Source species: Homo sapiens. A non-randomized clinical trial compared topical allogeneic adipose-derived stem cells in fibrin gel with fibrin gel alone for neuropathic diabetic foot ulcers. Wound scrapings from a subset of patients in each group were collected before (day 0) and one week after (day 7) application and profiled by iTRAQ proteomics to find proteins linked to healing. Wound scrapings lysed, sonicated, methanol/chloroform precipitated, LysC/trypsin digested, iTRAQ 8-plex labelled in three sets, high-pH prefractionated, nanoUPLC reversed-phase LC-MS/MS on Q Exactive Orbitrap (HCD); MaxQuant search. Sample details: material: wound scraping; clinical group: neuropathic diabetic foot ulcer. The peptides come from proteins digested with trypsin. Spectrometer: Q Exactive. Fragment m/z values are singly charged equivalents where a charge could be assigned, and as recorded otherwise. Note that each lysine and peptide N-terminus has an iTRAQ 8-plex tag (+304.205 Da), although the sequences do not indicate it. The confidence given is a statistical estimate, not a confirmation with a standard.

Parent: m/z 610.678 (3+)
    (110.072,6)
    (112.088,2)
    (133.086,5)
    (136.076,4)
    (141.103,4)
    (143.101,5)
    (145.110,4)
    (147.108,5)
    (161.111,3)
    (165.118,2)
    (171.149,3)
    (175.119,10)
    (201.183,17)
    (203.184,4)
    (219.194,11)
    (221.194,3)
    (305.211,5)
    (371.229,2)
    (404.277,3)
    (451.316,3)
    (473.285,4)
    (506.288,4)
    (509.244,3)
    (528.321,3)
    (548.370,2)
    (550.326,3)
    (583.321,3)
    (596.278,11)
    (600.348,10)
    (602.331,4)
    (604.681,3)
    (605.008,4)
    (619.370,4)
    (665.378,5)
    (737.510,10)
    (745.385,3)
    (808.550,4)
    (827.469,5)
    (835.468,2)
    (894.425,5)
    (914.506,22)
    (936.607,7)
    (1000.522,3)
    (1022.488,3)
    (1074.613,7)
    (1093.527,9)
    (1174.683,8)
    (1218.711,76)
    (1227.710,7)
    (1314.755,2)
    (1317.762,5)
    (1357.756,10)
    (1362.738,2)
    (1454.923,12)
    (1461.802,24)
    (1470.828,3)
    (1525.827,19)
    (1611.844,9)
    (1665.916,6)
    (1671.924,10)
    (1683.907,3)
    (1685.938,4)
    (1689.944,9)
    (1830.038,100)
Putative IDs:
1. KAQYEEIANR (0.85)
Molecular formula: C66[13C]14H132N22[15N]2O24; Explained intensity: 34%; Protein: Keratin, type II cytoskeletal 5 (KRT5, P13647); Position in protein: 343-352; Protein's organism: Homo sapiens; Measured neutral mass: 1829.012 Da
Labelled peaks: {"immonium R-NH3": 112.088, "immonium Y": 136.076, "y1": 175.119, "intact tag": 305.211, "y4": 473.285, "y5": 602.331, "precursor-H2O+++": 604.681, "precursor-NH3+++": 605.008, "b1": 737.510, "b2": 808.550, "y7": 894.425, "b3": 936.607, "y8": 1022.488, "y9": 1093.527, "b6": 1357.756, "b7": 1470.828, "precursor": 1830.038}